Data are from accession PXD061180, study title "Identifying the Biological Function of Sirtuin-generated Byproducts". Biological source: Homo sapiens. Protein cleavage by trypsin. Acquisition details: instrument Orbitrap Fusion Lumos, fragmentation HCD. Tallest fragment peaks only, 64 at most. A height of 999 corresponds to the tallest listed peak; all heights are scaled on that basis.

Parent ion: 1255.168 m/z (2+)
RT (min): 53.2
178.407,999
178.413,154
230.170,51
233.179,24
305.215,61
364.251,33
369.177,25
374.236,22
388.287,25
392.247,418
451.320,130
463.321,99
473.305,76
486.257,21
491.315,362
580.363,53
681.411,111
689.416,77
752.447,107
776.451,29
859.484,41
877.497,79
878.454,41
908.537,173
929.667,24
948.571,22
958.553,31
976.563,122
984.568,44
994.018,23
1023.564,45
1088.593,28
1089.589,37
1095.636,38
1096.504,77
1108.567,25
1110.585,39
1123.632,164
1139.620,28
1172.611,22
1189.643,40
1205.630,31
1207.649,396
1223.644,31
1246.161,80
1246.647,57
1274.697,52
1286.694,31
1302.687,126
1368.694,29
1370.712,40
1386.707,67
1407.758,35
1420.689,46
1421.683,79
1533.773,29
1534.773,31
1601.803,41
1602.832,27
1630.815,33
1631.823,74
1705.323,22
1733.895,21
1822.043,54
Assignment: not identified
Precursor neutral mass: 2508.321 Da